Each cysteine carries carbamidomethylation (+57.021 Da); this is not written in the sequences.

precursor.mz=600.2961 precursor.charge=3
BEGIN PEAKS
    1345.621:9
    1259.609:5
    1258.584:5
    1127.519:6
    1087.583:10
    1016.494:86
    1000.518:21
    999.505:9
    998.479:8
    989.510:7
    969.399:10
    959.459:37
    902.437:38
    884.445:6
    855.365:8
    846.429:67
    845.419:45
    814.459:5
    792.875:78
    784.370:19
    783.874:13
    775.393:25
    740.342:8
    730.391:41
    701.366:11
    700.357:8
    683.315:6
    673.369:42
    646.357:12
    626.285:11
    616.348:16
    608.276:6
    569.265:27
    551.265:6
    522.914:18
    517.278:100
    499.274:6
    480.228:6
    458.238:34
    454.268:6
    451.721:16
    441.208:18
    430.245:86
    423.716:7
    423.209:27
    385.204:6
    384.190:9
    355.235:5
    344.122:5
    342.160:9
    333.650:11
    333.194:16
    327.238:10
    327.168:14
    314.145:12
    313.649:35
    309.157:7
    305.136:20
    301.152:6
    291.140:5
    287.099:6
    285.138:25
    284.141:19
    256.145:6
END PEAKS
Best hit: TLPAASGGQGGGN[+0.9840]GGVSPWK [99%]
Chemical formula: C77H119N23O27; Theoretical neutral mass: 1797.8646 Da; Precursor error: +1.1 ppm; Cleavages seen: 13 of 19; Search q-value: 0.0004; Protein: Propionyl-CoA carboxylase, alpha subunit (pccA, Q1DDA2); Residues: 479-498; Measured neutral mass: 1797.866 Da
Ion assignments:
BEGIN PEAKS
    1345.621:9 y15+
    1259.609:5 n/a
    1258.584:5 y14+
    1127.519:6 y12-NH3+
    1087.583:10 n/a
    1016.494:86 y11+
    1000.518:21 n/a
    999.505:9 n/a
    998.479:8 y11-H2O+
    989.510:7 n/a
    969.399:10 n/a
    959.459:37 y10+
    902.437:38 y9+
    884.445:6 n/a
    855.365:8 n/a
    846.429:67 n/a
    845.419:45 y8+
    814.459:5 n/a
    792.875:78 y18++
    784.370:19 y18-NH3++
    783.874:13 y18-H2O++
    775.393:25 n/a
    740.342:8 n/a
    730.391:41 y7+
    701.366:11 n/a
    700.357:8 n/a
    683.315:6 n/a
    673.369:42 y6+
    646.357:12 n/a
    626.285:11 n/a
    616.348:16 y5+
    608.276:6 n/a
    569.265:27 n/a
    551.265:6 n/a
    522.914:18 n/a
    517.278:100 y4+
    499.274:6 y4-H2O+
    480.228:6 y10++
    458.238:34 n/a
    454.268:6 b5+
    451.721:16 y9++
    441.208:18 int(PAASGG)
    430.245:86 y3+
    423.716:7 n/a
    423.209:27 y8++
    385.204:6 n/a
    384.190:9 int(PAASG)
    355.235:5 n/a
    344.122:5 n/a
    342.160:9 n/a
    333.650:11 n/a
    333.194:16 y2+
    327.238:10 n/a
    327.168:14 int(PAAS)
    314.145:12 n/a
    313.649:35 n/a
    309.157:7 n/a
    305.136:20 n/a
    301.152:6 int(GGVS)
    291.140:5 n/a
    287.099:6 int(GGGN[+0.9840])
    285.138:25 n/a
    284.141:19 int(PW)
    256.145:6 int(PW-CO)
END PEAKS

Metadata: The origin of the sample is Myxococcus xanthus DK 1622. The study asks how the phosphorylated single-domain response regulator EpsW activates exopolysaccharide biosynthesis in Myxococcus xanthus. It compares whole-cell proteomes of an epsW deletion mutant and wild type, and uses MiniTurbo proximity labelling (mTurbo-EpsW versus an sfGFP-mTurbo control) in wild type, difE and difD difG mutant backgrounds to find EpsW interaction partners. Conditions of this sample: strain: DK1622 background; material: cells. Enzymatic digestion was performed using trypsin. The mass spectrometer used was Orbitrap Exploris 480, with HCD as the fragmentation method.